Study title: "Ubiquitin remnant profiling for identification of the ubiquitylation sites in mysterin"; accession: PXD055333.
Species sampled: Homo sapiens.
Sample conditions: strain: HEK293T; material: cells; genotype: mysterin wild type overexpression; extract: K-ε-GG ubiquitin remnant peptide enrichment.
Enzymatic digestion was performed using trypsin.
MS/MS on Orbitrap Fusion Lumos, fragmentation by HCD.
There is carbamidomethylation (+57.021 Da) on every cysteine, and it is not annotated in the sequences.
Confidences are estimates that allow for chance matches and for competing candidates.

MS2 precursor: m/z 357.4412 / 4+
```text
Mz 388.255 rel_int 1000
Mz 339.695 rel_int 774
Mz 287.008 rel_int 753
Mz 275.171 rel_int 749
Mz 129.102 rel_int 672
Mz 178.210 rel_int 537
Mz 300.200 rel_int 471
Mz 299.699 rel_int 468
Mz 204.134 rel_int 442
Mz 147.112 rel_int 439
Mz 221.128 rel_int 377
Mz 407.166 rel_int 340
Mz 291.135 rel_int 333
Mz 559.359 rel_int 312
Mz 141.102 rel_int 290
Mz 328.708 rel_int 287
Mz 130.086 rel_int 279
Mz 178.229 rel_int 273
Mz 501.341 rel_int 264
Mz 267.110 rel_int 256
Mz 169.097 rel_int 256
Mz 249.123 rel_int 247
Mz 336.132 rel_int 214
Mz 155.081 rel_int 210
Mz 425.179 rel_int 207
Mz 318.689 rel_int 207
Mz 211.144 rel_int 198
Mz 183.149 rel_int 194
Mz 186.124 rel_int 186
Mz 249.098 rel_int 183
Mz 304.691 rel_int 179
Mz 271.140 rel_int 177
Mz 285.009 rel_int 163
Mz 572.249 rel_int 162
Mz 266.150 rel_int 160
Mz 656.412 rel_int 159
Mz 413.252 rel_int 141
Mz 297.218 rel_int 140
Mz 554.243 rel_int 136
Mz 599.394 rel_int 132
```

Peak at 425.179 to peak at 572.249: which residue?
Observed difference: 147.070. Matching residue: phenylalanine (F). Residue mass: 147.068.

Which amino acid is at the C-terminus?
Lysine [K].

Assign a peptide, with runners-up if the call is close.
EHSAFQAPAVK[GG]K
Chance of being right: 99%

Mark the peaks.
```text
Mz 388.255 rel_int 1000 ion none
Mz 339.695 rel_int 774 ion none
Mz 287.008 rel_int 753 ion none
Mz 275.171 rel_int 749 ion none
Mz 129.102 rel_int 672 ion y1-18
Mz 178.210 rel_int 537 ion none
Mz 300.200 rel_int 471 ion none
Mz 299.699 rel_int 468 ion none
Mz 204.134 rel_int 442 ion none
Mz 147.112 rel_int 439 ion y1
Mz 221.128 rel_int 377 ion none
Mz 407.166 rel_int 340 ion b4-18
Mz 291.135 rel_int 333 ion none
Mz 559.359 rel_int 312 ion y4
Mz 141.102 rel_int 290 ion none
Mz 328.708 rel_int 287 ion y5^2
Mz 130.086 rel_int 279 ion y1-17
Mz 178.229 rel_int 273 ion none
Mz 501.341 rel_int 264 ion none
Mz 267.110 rel_int 256 ion b2
Mz 169.097 rel_int 256 ion none
Mz 249.123 rel_int 247 ion none
Mz 336.132 rel_int 214 ion b3-18
Mz 155.081 rel_int 210 ion none
Mz 425.179 rel_int 207 ion b4
Mz 318.689 rel_int 207 ion none
Mz 211.144 rel_int 198 ion none
Mz 183.149 rel_int 194 ion none
Mz 186.124 rel_int 186 ion none
Mz 249.098 rel_int 183 ion b2-18
Mz 304.691 rel_int 179 ion none
Mz 271.140 rel_int 177 ion none
Mz 285.009 rel_int 163 ion none
Mz 572.249 rel_int 162 ion b5
Mz 266.150 rel_int 160 ion none
Mz 656.412 rel_int 159 ion y5
Mz 413.252 rel_int 141 ion internal-AVK[GG]
Mz 297.218 rel_int 140 ion none
Mz 554.243 rel_int 136 ion b5-18
Mz 599.394 rel_int 132 ion none
```

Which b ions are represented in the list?
b2, b4 and b5.

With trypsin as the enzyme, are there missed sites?
None.

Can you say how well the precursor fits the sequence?
By calculation the m/z is 357.4414, which means an error of -0.5 ppm.